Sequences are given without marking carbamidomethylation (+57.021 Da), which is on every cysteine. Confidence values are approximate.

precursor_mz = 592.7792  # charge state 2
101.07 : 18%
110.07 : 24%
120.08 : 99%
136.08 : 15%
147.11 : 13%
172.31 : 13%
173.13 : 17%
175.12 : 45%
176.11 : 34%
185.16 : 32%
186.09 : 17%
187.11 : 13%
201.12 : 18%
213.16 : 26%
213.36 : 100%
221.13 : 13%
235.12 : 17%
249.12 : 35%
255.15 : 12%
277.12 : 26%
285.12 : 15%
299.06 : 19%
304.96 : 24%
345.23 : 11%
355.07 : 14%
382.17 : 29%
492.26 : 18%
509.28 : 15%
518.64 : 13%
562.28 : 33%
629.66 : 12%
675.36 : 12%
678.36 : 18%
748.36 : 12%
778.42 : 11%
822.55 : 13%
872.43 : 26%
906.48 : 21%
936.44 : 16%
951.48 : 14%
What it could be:
  FTGGM(+15.99)ISWNR (prob. 90%)
Intensity explained: 27%
Precursor neutral mass: 1183.544 Da
Stretches of unproven order: F1-T2, G3-M5, S7-N9
Peak labels: 120.08 is imm F | 175.12 is y(1) | 221.13 is a(2) | 249.12 is b(2) | 562.28 is y(4) | 675.36 is y(5) | 936.44 is y(8)

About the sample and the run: In terms of species, the sample is from Mycobacterium tuberculosis. Conditions of this sample: material: cells; medium: Middlebrook 7H9 with OADC; extract: whole-cell lysate, in-gel trypsin digest. Digestion of the proteins employed trypsin. The mass spectrometer used for acquisition was Q Exactive.